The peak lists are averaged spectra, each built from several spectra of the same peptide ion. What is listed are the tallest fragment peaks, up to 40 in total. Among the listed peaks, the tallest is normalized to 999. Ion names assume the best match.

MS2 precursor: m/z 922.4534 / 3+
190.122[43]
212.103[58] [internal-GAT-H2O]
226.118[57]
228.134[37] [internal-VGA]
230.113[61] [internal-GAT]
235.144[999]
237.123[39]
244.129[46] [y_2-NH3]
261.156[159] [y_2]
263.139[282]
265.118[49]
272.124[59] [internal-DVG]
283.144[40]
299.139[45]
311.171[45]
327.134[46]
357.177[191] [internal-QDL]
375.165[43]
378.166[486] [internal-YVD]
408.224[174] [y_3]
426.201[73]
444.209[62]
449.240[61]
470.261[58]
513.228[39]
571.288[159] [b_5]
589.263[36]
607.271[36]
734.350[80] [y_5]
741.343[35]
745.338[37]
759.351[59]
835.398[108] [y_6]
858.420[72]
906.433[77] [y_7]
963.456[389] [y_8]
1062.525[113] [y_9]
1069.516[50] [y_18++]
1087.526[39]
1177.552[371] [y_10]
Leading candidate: DLGVWGDQDLVKYVDVGATYYFNK (strong)
Modified residues: none
Calculated mass: 2764.3384 Da
Matched intensity: 53%
Protein match: Putative outer membrane porin protein NmpC (nmpC, P21420)
Location: 304-327
Protein's organism: Escherichia coli
Order taken from the database: D1-W5, D7-V14, N23-K24

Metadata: Organism(s): Escherichia coli. Fragmentation was carried out by HCD.